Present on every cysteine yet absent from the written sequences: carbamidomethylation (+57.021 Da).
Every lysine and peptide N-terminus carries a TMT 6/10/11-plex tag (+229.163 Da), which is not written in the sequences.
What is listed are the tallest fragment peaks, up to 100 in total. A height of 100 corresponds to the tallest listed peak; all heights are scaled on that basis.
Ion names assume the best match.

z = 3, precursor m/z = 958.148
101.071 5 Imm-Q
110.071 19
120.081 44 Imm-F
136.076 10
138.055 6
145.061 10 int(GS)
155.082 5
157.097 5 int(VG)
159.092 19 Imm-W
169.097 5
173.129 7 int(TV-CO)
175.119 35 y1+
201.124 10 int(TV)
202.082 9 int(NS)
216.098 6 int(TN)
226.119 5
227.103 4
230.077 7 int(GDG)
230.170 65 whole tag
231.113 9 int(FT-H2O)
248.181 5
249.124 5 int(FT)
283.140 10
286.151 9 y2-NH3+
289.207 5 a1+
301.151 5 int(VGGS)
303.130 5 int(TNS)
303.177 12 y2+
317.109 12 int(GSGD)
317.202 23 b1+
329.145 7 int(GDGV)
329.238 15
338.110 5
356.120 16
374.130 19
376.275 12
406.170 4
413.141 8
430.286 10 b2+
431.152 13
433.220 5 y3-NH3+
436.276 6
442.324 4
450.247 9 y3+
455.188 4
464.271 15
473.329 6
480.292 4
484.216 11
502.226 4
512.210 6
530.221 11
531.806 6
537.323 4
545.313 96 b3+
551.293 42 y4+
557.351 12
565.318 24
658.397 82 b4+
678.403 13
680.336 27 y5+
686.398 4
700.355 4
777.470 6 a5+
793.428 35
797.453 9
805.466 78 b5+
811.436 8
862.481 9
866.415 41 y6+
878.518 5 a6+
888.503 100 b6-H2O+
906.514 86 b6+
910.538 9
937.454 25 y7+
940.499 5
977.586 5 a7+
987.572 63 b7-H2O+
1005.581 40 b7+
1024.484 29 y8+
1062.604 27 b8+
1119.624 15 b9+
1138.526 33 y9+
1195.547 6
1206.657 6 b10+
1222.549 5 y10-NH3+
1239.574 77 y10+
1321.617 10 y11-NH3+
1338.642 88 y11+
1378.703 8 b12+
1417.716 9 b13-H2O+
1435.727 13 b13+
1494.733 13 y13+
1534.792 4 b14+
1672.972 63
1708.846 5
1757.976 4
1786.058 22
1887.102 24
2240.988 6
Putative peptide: SLDIFTVGGSGDGVVTNSAWETFQR 0.99
PTMs: only the fixed ones
Calculated monoisotopic mass: 2871.4242 Da
Matched intensity: 73%
Bonds covered: 23 of 24
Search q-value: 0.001

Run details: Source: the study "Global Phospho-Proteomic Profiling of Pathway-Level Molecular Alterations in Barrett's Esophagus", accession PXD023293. In terms of species, the sample is from Homo sapiens. Experimental condition: material: esophageal biopsy; multiplexed: Barrett's esophagus, paired adjacent normal and non-Barrett's control biopsies. Protein digestion was performed with trypsin. The instrument in this experiment was Q Exactive HF-X. These are deconvoluted peaks, so an ion of higher charge, the precursor included, can appear at its 1+ m/z.